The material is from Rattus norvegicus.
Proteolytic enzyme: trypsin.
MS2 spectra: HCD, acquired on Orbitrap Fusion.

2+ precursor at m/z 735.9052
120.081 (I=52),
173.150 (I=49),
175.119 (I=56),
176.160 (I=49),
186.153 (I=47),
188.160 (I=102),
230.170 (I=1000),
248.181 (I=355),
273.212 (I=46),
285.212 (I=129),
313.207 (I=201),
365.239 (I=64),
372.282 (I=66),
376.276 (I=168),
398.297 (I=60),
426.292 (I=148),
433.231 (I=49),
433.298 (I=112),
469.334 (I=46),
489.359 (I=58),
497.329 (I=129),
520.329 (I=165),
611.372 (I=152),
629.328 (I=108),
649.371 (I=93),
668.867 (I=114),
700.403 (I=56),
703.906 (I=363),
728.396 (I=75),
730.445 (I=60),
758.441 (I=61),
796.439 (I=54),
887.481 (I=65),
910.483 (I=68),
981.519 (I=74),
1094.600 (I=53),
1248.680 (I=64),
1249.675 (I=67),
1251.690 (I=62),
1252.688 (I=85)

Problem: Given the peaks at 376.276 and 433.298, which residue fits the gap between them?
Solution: For a gap of 57.022, the match is glycine (G), with residue mass 57.021.

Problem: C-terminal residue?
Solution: K, that is, lysine.

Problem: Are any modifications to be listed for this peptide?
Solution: Yes. To be listed: a TMT 6/10/11-plex tag on the N-terminus, oxidation on M1 and a TMT 6/10/11-plex tag on K9.

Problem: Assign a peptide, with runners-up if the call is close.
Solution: {"[+229.1629]-M[+15.9949]LANFESGK[+229.1629]": "99%"}

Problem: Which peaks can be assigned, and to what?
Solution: immonium F (120.081), tag ion (230.170), y1 (376.276), b2-CH4SO (426.292), y2 (433.298), b3-CH4SO (497.329), y3 (520.329), b4-CH4SO (611.372), y4 (649.371), precursor-CH4SO 2+ (703.906), b5-CH4SO (758.441), y5 (796.439), b6-CH4SO (887.481), y6 (910.483), y7 (981.519), y8 (1094.600)

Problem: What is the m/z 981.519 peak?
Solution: Assignment for m/z 981.519: y7, i.e. the last 7 residues (ANFESGK), charge 1+.

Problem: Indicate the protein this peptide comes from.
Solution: Probable ATP-dependent RNA helicase DDX23 (Ddx23, A6KC96), residues 587 to 595.